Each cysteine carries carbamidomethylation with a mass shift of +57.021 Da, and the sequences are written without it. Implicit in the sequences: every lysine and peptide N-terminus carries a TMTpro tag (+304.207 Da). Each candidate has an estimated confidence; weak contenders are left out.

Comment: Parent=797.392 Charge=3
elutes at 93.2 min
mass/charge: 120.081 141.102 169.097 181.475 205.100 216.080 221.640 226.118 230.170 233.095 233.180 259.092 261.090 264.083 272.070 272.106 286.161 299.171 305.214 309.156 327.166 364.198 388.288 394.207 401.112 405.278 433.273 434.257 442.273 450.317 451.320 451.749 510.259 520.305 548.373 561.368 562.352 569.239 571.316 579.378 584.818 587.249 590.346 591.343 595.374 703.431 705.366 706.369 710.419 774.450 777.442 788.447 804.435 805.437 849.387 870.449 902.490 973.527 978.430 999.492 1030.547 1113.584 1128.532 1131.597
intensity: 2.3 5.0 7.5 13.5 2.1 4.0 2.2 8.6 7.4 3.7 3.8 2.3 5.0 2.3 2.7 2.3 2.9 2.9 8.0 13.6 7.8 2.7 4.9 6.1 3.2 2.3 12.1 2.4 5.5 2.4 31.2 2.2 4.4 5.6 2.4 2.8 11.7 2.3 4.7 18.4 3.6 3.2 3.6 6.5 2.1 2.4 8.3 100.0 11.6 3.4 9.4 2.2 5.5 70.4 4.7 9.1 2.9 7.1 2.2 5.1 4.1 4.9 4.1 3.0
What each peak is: y1 451.32, y2 579.38, y3 710.42, y4 870.45, y5 999.49, y6 1128.53, b1 433.27, b2 520.31, b3 591.34, b4 706.37, b5 805.44, b6 902.49, b7 973.53, b8 1030.55, b9 1131.60, y2-H2O 561.37, y2-NH3 562.35, b9-H2O 1113.58, a1 405.28, a5 777.44, int PA-CO 141.10, int PA 169.10, int TM-CO 205.10, int PAG 226.12, int TM 233.10, int EE 259.09, int ME 261.09, int PAGT 327.17, int PAGTME 587.25, tag ion 305.21
Peptide call: QSADVPAGTMEECMQK, firm, 99%
Molecular formula: C86[13C]14H166N22[15N]4O34S3 | Theoretical neutral mass: 2389.1573 Da | Matched intensity: 73% | Bond coverage: 15 of 15 | Protein's organism: Mus musculus | Observed mass: 2389.154 Da | Residues whose order the peaks leave open: none

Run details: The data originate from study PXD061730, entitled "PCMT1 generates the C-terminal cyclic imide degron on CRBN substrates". Organisms in this study: Homo sapiens and Mus musculus. Recorded for this sample: run type: fraction series; material: hippocampus; tmt channels: wild type and Crbn knockout mice (4 each); fraction: 14. The proteins were cleaved with trypsin. Fragmentation: HCD; instrument: Orbitrap Eclipse.